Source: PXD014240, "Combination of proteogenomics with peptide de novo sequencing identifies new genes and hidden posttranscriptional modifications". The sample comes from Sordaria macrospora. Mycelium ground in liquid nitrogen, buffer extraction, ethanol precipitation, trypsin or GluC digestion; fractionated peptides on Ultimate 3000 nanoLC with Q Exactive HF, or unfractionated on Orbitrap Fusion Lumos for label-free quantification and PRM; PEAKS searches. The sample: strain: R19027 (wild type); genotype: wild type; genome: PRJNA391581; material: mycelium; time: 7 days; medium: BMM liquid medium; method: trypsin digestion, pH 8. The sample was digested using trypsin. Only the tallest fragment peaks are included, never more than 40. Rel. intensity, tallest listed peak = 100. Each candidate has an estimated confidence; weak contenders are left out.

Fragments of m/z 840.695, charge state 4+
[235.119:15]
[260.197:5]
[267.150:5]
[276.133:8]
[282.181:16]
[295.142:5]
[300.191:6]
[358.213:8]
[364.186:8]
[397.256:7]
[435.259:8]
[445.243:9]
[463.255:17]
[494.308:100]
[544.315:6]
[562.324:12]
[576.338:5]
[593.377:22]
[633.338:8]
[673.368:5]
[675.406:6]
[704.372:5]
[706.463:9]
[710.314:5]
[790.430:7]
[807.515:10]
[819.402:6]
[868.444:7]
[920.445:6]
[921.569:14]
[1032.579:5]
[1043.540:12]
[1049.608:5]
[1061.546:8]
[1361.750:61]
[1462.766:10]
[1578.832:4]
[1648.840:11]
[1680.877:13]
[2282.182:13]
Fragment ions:
260.197: y2+ +LK
397.256: y3+ +H
494.308: y4+ +P
593.377: y5+ +V
706.463: y6+ +I
807.515: y7+ +T
1049.608: y9+ +QN
1361.750: y12+ +PSQ
300.191: b3+ +VSL
463.255: b4+ +Y
562.324: b5+ +V
675.406: b6+ +I
790.430: b7+ +D
1032.579: y9-NH3+
1578.832: y28-NH3++
282.181: b3-H2O+
445.243: b4-H2O+
544.315: b5-H2O+
1061.546: b10-H2O+
435.259: a4+
235.119: internal PH
267.150: internal FF-CO
276.133: internal FQ
295.142: internal FF
358.213: internal PLF
364.186: internal SLY
633.338: internal PLFFQ
704.372: internal PLFFQA
Putative IDs:
* VSLYVIDSTTPLFFQADTPSQQNTIVPHLK (99%)
Theoretical neutral mass: 3358.7449 Da
Matched intensity: 78%
Backbone bonds with an ion: 13 of 29
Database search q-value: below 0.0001
Species: Sordaria macrospora
Precursor neutral mass: 3358.751 Da
Order taken from the database: V1-L3, S8-T18, P19-Q21, Q22-N23, L29-K30